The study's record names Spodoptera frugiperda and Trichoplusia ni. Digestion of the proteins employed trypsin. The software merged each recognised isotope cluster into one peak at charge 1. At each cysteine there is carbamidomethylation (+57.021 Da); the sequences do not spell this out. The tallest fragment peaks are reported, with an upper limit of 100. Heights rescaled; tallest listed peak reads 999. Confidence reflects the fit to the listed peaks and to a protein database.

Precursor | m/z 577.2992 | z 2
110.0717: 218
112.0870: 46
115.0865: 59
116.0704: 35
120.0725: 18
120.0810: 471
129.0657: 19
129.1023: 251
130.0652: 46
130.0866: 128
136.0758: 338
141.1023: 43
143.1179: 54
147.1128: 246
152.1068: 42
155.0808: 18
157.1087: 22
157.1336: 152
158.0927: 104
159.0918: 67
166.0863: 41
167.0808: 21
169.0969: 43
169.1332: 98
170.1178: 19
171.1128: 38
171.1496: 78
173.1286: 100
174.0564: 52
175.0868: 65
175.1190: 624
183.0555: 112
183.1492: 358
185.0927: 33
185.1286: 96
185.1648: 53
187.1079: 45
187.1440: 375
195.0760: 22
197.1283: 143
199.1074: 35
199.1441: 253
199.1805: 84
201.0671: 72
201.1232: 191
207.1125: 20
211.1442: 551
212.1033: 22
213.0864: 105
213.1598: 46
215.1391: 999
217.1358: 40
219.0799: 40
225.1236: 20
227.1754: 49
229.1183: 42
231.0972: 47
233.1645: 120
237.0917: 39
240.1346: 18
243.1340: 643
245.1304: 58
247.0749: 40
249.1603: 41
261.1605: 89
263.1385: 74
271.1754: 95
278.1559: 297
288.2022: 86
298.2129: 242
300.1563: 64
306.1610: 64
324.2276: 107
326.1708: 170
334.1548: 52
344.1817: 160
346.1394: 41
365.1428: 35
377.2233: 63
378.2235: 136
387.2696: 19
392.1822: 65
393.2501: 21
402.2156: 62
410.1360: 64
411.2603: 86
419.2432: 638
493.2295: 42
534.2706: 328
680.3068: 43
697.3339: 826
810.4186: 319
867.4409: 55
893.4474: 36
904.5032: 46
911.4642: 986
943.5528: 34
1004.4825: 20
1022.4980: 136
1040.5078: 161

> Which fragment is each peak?
- y1 +R, 175.1190
- y2 +L, 288.2022
- y3 +M, 419.2432
- y4 +D, 534.2706
- y5 +Y, 697.3339
- y6 +L, 810.4186
- y7 +T, 911.4642
- y8 +E, 1040.5078
- b2 +LE, 243.1340
- b3 +T, 344.1817
- y1-H2O, 157.1087
- y1-NH3, 158.0927
- y2-NH3, 271.1754
- y3-NH3, 402.2156
- y5-NH3, 680.3068
- y7-H2O, 893.4474
- y8-H2O, 1022.4980
- b2-H2O, 225.1236
- b3-H2O, 326.1708
- a2, 215.1391
- int. ET-H2O, 213.0864
- int. ML-CO, 217.1358
- int. DM-CO, 219.0799
- int. ET, 231.0972
- int. ML, 245.1304
- int. DM, 247.0749
- int. LYD, 392.1822
- int. YDM, 410.1360
- int. TLYD, 493.2295
- R-NH3 immonium, 112.0870
- Y immonium, 136.0758

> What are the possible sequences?
  LETLYDMLR | 99%

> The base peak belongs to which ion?
m/z 215.1391 represents a2, namely the first 2 residues (LE), charge 1+, minus CO.

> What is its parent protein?
Protein transport protein Sec31A isoform X1 (LOC118271775, A0A9R0D7X8, Spodoptera frugiperda), residues 1156 to 1164 (shared; other genes: 2).

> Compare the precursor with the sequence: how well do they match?
The error is -0.9 ppm relative to the theoretical m/z of 577.2997.